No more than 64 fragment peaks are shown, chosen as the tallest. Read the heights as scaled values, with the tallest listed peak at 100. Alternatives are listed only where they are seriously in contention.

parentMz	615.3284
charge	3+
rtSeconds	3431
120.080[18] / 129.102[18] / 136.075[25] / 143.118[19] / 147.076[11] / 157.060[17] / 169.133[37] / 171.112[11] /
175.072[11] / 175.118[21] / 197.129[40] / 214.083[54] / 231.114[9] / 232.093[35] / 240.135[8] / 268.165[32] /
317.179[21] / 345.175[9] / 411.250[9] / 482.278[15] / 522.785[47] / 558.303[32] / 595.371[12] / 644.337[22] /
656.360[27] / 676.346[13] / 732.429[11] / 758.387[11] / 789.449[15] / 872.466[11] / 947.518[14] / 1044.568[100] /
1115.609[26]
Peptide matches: {"SSGLSTPVAPSAGHLAHVR": "99%"}
Modified residues: none; Formula: C79H130N26O25; Share of listed intensity explained: 82%; Observed mass: 1842.963 Da; Stretches of unproven order: S5-T6, P7-V8, S11-A12, H17-V18
Fragment assignments:
mz,ion
143.118,GL-28 internal
147.076,a2
157.060,b2-18
169.133,PV-28 internal
171.112,GL internal
175.072,b2
175.118,y1
197.129,PV internal
214.083,b3-18
232.093,b3
268.165,PVA internal
317.179,a4
345.175,b4
411.250,y3
482.278,y4
522.785,y10^2
558.303,y11^2
595.371,y5
656.360,y13^2
732.429,y6
789.449,y7
947.518,y9
1044.568,y10
1115.609,y11

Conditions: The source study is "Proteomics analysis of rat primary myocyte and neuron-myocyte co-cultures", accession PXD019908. Taxonomy: Rattus norvegicus. Proteins were proteolysed with trypsin. Acquisition instrument: Q Exactive.